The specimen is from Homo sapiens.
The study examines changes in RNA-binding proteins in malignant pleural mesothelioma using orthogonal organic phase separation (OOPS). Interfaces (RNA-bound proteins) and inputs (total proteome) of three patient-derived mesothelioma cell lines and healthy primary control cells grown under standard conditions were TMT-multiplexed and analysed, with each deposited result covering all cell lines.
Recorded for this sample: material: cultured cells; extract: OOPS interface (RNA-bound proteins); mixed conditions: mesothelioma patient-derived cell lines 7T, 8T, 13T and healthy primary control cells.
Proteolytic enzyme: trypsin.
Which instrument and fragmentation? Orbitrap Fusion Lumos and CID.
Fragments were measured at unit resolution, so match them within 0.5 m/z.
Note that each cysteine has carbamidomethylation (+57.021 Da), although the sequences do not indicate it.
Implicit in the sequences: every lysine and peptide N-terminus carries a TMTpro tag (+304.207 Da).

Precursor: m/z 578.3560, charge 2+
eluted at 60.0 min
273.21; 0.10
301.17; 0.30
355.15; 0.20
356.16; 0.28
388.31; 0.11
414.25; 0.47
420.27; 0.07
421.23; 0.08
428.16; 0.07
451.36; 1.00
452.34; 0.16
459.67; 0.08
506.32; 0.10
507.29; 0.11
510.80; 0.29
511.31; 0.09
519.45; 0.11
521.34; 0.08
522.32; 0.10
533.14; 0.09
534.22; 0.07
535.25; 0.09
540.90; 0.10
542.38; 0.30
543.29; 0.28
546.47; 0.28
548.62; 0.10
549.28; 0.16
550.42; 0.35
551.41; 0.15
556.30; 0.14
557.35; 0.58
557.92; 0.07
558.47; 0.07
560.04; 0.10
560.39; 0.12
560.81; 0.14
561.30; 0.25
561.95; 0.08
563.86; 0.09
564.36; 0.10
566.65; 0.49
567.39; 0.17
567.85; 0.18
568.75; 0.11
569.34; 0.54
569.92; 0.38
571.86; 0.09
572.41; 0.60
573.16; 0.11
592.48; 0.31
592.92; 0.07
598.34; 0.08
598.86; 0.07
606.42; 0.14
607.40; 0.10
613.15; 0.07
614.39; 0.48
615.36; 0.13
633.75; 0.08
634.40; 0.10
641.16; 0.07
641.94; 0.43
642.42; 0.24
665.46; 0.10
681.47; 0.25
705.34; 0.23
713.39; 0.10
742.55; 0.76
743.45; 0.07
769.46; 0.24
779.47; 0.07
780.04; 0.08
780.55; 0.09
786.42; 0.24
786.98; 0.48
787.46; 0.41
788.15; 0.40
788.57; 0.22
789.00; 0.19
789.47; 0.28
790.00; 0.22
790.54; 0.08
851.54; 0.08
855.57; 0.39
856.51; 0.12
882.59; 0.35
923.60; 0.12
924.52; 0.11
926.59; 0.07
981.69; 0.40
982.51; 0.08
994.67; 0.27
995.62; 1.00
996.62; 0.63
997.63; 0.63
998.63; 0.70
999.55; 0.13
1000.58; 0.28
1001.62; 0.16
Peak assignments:
m/z 550.42: y_4
m/z 606.42: b_3
m/z 769.46: b_4
m/z 882.59: b_5
m/z 981.69: b_6
m/z 569.34: parent-H2O²⁺
m/z 551.41: y_4 iso1
m/z 982.51: b_6 iso1
Putative peptide: STIYLVR 90%
Mods: only the fixed ones
Formula: C47[13C]7H91N11[15N]2O14
Mass error: -0.8 ppm
Cleavages seen: 4 of 6
Protein match: T-cell immunomodulatory protein (ITFG1, Q8TB96)
Location: 288-294
Order taken from the database: S1-I3